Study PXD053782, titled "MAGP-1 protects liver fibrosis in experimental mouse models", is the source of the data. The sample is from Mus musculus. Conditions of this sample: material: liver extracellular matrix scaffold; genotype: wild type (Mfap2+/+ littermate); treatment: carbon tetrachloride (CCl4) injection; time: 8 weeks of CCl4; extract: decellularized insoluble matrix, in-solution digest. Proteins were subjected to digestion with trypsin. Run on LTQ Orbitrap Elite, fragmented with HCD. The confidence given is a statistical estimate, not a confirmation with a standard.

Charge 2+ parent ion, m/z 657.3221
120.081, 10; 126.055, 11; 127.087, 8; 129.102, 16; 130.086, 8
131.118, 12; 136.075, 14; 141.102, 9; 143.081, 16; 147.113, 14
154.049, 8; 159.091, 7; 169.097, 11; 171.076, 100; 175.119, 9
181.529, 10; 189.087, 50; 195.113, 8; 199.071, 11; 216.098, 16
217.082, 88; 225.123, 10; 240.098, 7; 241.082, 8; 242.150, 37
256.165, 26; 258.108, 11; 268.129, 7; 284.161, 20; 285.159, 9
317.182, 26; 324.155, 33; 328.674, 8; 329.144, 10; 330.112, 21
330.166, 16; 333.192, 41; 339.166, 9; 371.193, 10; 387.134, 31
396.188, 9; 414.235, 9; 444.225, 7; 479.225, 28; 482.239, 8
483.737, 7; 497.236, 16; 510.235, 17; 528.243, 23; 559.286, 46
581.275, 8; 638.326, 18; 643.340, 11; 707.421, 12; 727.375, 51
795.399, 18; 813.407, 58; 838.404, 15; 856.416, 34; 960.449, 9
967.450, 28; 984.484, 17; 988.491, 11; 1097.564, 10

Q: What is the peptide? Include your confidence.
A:
  SQ(deam)LQEAPPEWK (confidence 0.99)

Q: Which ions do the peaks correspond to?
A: y1-H2O 129.102 | y1-NH3 130.086 | y1 147.113 | imm(W) 159.091 | a2 189.087 | b2-H2O 199.071 | b2 217.082 | int(PPE) 324.155 | y5^2 328.674 | int(QEA) 329.144 | b3 330.166 | y2 333.192 | int(Q(deam)LQ) 371.193 | y3-H2O 444.225 | y8-H2O^2 483.737 | int(PPEW) 510.235 | y4 559.286 | y5-H2O 638.326 | y6 727.375 | y7-H2O 838.404 | y7 856.416 | y8-NH3 967.450 | y8 984.484 | y9 1097.564

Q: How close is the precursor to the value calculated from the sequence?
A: Computed m/z 657.3222, giving -0.2 ppm error.

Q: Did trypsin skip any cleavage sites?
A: None present.

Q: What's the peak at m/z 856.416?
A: Peak m/z 856.416 -> y7: the last 7 residues (EAPPEWK), charge 1+.